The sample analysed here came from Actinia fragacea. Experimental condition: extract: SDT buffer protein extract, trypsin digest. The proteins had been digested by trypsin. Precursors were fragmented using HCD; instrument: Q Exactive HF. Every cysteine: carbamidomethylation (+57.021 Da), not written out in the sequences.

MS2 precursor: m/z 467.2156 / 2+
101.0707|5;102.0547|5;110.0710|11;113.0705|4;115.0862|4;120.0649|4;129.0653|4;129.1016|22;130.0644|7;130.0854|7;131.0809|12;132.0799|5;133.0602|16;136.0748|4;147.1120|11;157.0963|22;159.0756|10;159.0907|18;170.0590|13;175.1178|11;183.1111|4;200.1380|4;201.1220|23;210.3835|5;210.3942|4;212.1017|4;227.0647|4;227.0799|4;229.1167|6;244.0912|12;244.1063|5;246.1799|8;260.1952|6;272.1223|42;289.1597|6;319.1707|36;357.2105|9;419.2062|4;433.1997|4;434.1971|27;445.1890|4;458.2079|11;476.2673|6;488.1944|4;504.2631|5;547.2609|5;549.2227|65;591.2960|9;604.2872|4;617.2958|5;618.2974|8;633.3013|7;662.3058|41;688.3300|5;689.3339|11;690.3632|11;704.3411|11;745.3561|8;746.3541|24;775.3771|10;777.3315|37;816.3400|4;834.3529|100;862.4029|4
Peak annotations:
mz,ion
175.1178,y1
319.1707,y3
434.1971,y4
549.2227,y5
662.3058,y6
777.3315,y7
834.3529,y8
157.0963,b2
272.1223,b3
816.3400,y8-H2O
129.1016,a2
458.2079,parent-H2O++
201.1220,int. DI-CO
229.1167,int. DI
Candidate: VGDIDDSGR - firm, 99%
Modified residues: none | Elemental formula: C36H60N12O17 | Theoretical neutral mass: 932.4199 Da | Precursor error: -3.5 ppm | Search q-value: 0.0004 | Measured neutral mass: 932.417 Da | Termini: one end was not made by the enzyme